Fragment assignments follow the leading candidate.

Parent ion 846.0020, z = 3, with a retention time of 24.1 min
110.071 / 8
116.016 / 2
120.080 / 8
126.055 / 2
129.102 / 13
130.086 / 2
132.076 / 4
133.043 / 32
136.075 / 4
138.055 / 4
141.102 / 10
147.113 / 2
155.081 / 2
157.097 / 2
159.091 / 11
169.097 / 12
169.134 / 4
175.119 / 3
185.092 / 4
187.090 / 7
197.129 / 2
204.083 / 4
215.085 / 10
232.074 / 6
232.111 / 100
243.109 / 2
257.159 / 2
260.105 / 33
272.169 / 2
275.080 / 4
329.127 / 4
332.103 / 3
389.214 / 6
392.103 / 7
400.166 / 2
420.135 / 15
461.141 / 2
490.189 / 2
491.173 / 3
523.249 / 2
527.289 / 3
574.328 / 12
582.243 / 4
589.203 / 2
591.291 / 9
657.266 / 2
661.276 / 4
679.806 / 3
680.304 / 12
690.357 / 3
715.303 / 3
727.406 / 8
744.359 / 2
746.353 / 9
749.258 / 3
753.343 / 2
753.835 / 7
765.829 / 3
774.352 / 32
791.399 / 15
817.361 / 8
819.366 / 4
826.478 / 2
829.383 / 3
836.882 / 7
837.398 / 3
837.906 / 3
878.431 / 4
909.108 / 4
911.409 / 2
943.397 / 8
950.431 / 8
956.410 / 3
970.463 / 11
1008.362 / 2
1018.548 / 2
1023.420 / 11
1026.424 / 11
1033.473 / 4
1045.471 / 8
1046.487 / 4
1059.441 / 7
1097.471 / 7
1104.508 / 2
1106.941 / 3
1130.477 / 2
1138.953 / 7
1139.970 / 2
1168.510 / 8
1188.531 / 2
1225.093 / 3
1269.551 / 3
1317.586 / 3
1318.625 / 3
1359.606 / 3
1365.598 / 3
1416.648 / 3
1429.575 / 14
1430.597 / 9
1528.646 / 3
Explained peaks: 147.113 is y1 +K, 389.214 is y3 +NQ, 574.328 is y5 +GK, 950.431 is y8 +TC[Carbamidomethyl]D, 1097.471 is y9 +M[Oxidation], 1168.510 is y10 +A, 1269.551 is y11 +T, 1429.575 is y12 +C[Carbamidomethyl], 715.303 is y12++, 1528.646 is y13 +V, 943.397 is y16++ +GNW, 1023.420 is y17++ +C[Carbamidomethyl], 1138.953 is y19++ +C[Carbamidomethyl]A, 260.105 is b2 +C[Carbamidomethyl]V, 420.135 is b3 +C[Carbamidomethyl], 491.173 is b4 +A, 1008.362 is b8, 129.102 is y1-H2O, 130.086 is y1-NH3, 257.159 is y2-H2O, 1033.473 is y9-CH4SO, 1104.508 is y10-CH4SO, 133.043 is a1, 232.111 is a2, 232.074 is internal C[Carbamidomethyl]A, 243.109 is internal NQ, 332.103 is internal C[Carbamidomethyl]GN, 392.103 is internal C[Carbamidomethyl]AC[Carbamidomethyl], 159.091 is Imm-W
Putative peptide: C[Carbamidomethyl]VC[Carbamidomethyl]AC[Carbamidomethyl]GNWVC[Carbamidomethyl]TAM[Oxidation]TC[Carbamidomethyl]DGKNQK (0.99)
Mods: carbamidomethylation on C1, carbamidomethylation on C3, carbamidomethylation on C5, carbamidomethylation on C10, oxidation on M13 and carbamidomethylation on C15; Calculated mass: 2534.9892 Da; Matched intensity: 48%; Cleavages seen: 13 of 20; Protein: Follistatin-related protein 1 (FSTL1, Q12841); Position in protein: 253-273; Protein's organism: Homo sapiens; Measured neutral mass: 2534.984 Da

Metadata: Sample origin: Homo sapiens. Sample details: material: urine; clinical group: healthy; extract: protein fraction (ultrafiltration retentate, digested); fraction: fraction 6; method: LC-MS/MS, Q Exactive. Fragmentation type: HCD.